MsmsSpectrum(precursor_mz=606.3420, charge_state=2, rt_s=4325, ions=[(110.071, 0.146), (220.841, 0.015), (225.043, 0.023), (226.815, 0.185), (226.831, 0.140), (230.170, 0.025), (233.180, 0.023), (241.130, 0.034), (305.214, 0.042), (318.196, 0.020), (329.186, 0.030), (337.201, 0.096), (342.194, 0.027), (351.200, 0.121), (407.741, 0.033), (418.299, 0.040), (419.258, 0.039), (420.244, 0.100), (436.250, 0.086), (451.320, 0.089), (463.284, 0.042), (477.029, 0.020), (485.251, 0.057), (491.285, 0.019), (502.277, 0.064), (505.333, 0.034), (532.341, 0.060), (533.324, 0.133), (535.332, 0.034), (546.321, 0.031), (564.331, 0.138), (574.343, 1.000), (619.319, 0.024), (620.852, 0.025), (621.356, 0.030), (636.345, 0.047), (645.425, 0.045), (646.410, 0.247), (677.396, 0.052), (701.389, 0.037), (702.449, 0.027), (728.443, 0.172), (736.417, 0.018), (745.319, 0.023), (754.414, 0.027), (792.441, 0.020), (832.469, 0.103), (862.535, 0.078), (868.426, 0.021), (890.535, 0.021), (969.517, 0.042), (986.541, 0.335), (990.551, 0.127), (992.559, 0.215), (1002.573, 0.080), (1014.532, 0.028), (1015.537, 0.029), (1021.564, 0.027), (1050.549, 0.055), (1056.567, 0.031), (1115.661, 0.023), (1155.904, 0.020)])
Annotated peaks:
ion	m/z
y6	792.441
b1 +(+304.21)-D	420.244
b2 +L	533.324
b3 +L	646.410
b5 +PF	890.535
y4-CH4SO	502.277
y6-CH4SO	728.443
a2	505.333
a5	862.535
precursor-CH4SO^2	574.343
whole tag	305.214
Possible peptides:
- (+304.21)-DLLPFM(+15.99)R - fairly high
Precursor error: -0.8 ppm; Intensity explained: 38%; Bonds covered: 4 of 6; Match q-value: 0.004; Neutral mass: 1210.669 Da

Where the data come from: Peptides were produced with trypsin as the protease. Note that the instrument was Orbitrap Fusion Lumos.